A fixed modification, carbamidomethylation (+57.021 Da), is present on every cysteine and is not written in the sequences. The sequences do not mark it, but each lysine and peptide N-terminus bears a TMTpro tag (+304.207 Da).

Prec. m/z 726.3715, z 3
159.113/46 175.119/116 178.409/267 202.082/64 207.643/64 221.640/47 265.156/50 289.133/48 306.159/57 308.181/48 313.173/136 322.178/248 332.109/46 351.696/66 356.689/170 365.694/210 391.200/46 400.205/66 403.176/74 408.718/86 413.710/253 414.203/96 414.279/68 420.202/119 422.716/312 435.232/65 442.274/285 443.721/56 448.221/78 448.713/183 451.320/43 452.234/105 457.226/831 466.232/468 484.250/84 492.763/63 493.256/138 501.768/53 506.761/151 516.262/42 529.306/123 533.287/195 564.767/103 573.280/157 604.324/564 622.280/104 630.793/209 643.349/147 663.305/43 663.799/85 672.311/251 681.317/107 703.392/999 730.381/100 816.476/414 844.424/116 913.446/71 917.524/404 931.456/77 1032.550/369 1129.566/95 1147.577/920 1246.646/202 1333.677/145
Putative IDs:
#1 HSNSNSVDDTIVALNMR [confident]
Modified residues: only the fixed ones
Formula: C83[13C]7H150N26[15N]2O32S
Calculated mass: 2176.0867 Da
Intensity explained: 85%
Bonds covered: 16 of 16
Protein's organism: Homo sapiens
Observed mass: 2176.093 Da
Annotated peaks: 175.119 y1 | 202.082 int(SN) | 221.640 b1²⁺ | 265.156 b2²⁺ | 289.133 y2-NH3 | 306.159 y2 | 313.173 b3-H2O²⁺ | 322.178 b3²⁺ | 332.109 int(DDT) | 356.689 b4-H2O²⁺ | 365.694 b4²⁺ | 403.176 y3-NH3 | 413.710 b5-H2O²⁺ | 414.203 b5-NH3²⁺ | 414.279 a1 | 420.202 y3 | 422.716 b5²⁺ | 442.274 b1 | 457.226 b6-H2O²⁺ | 466.232 b6²⁺ | 506.761 b7-H2O²⁺ | 516.262 y4-NH3 | 529.306 b2 | 533.287 y4 | 564.767 b8-NH3²⁺ | 573.280 b8²⁺ | 604.324 y5 | 622.280 b9-NH3²⁺ | 630.793 b9²⁺ | 643.349 b3 | 672.311 b10-H2O²⁺ | 681.317 b10²⁺ | 703.392 y6 | 730.381 b4 | 816.476 y7 | 844.424 b5 | 913.446 b6-H2O | 917.524 y8 | 931.456 b6 | 1032.550 y9 | 1129.566 y10-H2O | 1147.577 y10 | 1246.646 y11 | 1333.677 y12

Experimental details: Taxon: Homo sapiens. Proteolysis was carried out with trypsin. Data were collected with HCD fragmentation on Orbitrap Fusion Lumos.